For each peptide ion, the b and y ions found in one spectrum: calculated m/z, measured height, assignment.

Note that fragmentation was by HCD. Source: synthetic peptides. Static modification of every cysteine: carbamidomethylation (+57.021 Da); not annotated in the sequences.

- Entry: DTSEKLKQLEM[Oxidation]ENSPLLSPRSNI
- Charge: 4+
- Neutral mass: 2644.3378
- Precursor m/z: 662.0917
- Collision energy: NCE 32
m/z (Th)	int	Ion
673.363	100	y6
586.331	80	y5
786.447	70	y7
825.388	37	b14^2+
132.102	22	y1
550.594	18	b14^3+
217.082	17	b2
293.669	12	y5^2+
781.872	12	b13^2+
930.456	10	b16^2+
498.795	9	y9^2+
899.531	9	y8
337.185	6	y6^2+
724.851	6	b12^2+
433.157	5	b4
393.727	4	y7^2+
802.430	4	b7
873.914	4	b15^2+
996.584	4	y9
489.278	3	y4
561.251	3	b5
660.329	3	b11^2+
922.465	3	y16^2+
521.584	2	b13^3+
582.945	2	b15^3+
586.812	2	b10^2+
687.345	2	b18^3+
838.755	2	b22^3+
1043.573	2	b9
1172.616	2	b10
//

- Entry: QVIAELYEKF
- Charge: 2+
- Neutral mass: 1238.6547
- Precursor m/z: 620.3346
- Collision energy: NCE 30
m/z (Th)	int	Ion
1012.535	100	y8
899.451	81	y7
294.181	71	y2
228.134	61	b2
586.287	47	y4
699.371	45	y5
828.414	43	y6
423.224	29	y3
341.218	14	b3
537.795	14	b9^2+
166.086	9	y1
541.298	7	b5
1111.603	7	y9
//

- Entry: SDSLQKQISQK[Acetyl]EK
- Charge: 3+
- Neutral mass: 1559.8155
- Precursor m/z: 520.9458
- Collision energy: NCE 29
m/z (Th)	int	Ion
679.886	100	y11^2+
661.352	97	y5
147.113	48	y1
203.066	44	b2
787.394	29	b7
574.320	27	y4
902.494	27	y7
737.399	24	y12^2+
515.798	23	y8^2+
774.436	23	y6
446.261	22	y3
636.370	21	y10^2+
579.828	11	y9^2+
290.098	10	b3
331.179	6	y5^2+
1030.589	6	y8
//

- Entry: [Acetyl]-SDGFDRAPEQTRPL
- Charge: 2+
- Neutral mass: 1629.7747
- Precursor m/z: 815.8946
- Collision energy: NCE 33
m/z (Th)	int	Ion
693.860	100	y12^2+
534.301	43	y9^2+
701.821	27	b12^2+
840.457	26	y7
229.155	21	y2
911.495	14	y8
302.098	12	b3
614.362	9	y5
1017.427	9	b9
720.295	8	b6
791.332	7	b7
449.167	3	b4
486.303	3	y4
750.347	3	b13^2+
1145.486	3	b10
385.256	2	y3
420.732	2	y7^2+
591.815	2	y10^2+
751.373	2	y13^2+
1246.533	2	b11
245.077	1	b2
665.349	1	y11^2+
//

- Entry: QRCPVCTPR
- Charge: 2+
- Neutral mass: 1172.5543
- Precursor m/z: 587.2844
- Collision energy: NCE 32
m/z (Th)	int	Ion
729.371	100	y6
889.402	83	y7
272.172	47	y2
902.397	43	b7
445.198	42	b3
175.119	39	y1
533.250	38	y4
285.167	33	b2
641.319	27	b5
801.349	24	b6
365.189	23	y6^2+
373.219	20	y3
//

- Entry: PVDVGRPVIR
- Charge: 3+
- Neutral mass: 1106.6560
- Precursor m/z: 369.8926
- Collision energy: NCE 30
m/z (Th)	int	Ion
398.761	100	y7^2+
456.275	98	y8^2+
505.809	97	y9^2+
484.324	27	y4
175.119	25	y1
197.128	7	b2
349.227	6	y6^2+
312.155	4	b3
624.346	4	b6
242.666	3	y4^2+
288.203	3	y2
//

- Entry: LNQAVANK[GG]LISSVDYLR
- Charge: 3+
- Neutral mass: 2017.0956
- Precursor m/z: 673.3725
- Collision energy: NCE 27
m/z (Th)	int	Ion
839.426	100	y7
952.510	46	y8
752.394	30	y6
953.516	29	b8
566.293	20	y4
228.134	18	b2
831.962	17	y14^2+
427.230	14	b4
665.362	14	y5
1066.600	14	b9
356.193	13	b3
711.378	13	b7
746.910	13	y12^2+
796.444	13	y13^2+
1065.594	13	y9
526.298	12	b5
451.266	10	y3
895.992	9	y15^2+
175.119	5	y1
477.262	5	b8^2+
953.013	5	y16^2+
533.804	4	b9^2+
597.336	4	b6
288.203	3	y2
476.759	2	y8^2+
1492.812	2	y12
420.217	1	y7^2+
590.346	1	b10^2+
1307.732	1	y10
1421.775	1	y11
//

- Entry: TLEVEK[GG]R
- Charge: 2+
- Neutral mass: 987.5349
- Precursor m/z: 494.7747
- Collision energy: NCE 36
m/z (Th)	int	Ion
774.410	100	y5
645.368	51	y4
175.119	46	y1
215.139	40	b2
546.299	35	y3
417.257	22	y2
344.182	7	b3
887.495	4	y6
//

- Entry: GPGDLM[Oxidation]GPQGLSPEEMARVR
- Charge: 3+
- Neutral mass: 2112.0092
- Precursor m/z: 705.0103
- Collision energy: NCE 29
m/z (Th)	int	Ion
763.891	100	y14^2+
837.409	42	y15^2+
735.380	37	y13^2+
893.951	26	y16^2+
979.975	23	y18^2+
327.130	22	b4
440.214	17	b5
537.772	17	y9^2+
622.824	17	y11^2+
155.081	11	b2
587.249	9	b6
951.464	8	y17^2+
212.103	4	b3
594.314	4	y10^2+
644.271	4	b7
//

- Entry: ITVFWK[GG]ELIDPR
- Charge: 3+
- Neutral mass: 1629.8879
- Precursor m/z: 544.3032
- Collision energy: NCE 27
m/z (Th)	int	Ion
272.172	100	y2
215.139	16	b2
742.409	12	y6
708.885	11	y10^2+
500.283	10	y4
613.367	10	y5
659.351	10	y9^2+
387.199	9	y3
585.817	8	y8^2+
759.409	8	y11^2+
984.547	4	y7
1018.536	4	b7
492.777	3	y7^2+
1131.620	3	b8
175.119	2	y1
314.207	2	b3
461.276	2	b4
647.355	2	b5
889.493	2	b6
1170.627	2	y8
250.645	1	y4^2+
680.369	1	b10^2+
1317.695	1	y9
//